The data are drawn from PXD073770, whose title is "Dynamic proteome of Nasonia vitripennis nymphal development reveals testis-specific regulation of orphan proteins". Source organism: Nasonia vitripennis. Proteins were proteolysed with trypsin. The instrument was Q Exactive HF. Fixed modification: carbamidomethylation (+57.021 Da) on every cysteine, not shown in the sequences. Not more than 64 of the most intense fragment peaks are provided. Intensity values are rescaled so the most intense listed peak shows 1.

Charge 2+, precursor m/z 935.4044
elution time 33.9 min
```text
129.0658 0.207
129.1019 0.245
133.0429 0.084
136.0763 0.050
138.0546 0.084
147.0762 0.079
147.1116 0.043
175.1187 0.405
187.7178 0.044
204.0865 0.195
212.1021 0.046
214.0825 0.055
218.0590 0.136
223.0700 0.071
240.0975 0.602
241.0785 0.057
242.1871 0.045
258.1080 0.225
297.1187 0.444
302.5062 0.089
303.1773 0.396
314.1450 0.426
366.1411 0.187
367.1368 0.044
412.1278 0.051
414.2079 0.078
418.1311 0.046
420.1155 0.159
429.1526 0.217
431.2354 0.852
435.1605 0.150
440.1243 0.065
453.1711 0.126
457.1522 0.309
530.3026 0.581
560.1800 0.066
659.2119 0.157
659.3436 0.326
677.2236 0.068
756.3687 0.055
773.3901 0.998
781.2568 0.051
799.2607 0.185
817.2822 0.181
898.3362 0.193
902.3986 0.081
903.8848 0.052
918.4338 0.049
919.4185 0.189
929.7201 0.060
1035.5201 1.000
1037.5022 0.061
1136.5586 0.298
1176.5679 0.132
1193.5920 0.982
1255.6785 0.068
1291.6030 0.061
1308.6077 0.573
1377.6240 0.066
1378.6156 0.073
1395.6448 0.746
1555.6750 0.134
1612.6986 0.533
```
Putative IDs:
- EQGCSDGTVYNEVQQR 0.99
Modifications: only the fixed ones
Calculated mass: 1868.7959 Da
Error: -0.9 ppm
Intensity explained: 77%
Bond coverage: 13 of 15
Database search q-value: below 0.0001
Protein match: Chitin-binding type-2 domain-containing protein (A0A7M6W8F9)
Position in protein: 198-213
Species: Nasonia vitripennis
What each peak is:
mz,ion
133.0429,C(cam) immonium
136.0763,Y immonium
175.1187,y1
218.0590,internal GC
240.0975,b2-H2O
241.0785,b2-NH3
258.1080,b2
297.1187,b3-H2O
303.1773,y2
414.2079,y3-NH3
420.1155,internal GCSD
431.2354,y3
457.1522,b4-H2O
530.3026,y4
659.2119,b6-H2O
659.3436,y5
677.2236,b6
756.3687,y6-NH3
773.3901,y6
817.2822,b8-H2O
918.4338,y7-H2O
919.4185,y7-NH3
1035.5201,y8
1136.5586,y9
1176.5679,y10-NH3
1193.5920,y10
1291.6030,y11-NH3
1308.6077,y11
1377.6240,y12-H2O
1378.6156,y12-NH3
1395.6448,y12
1555.6750,y13
1612.6986,y14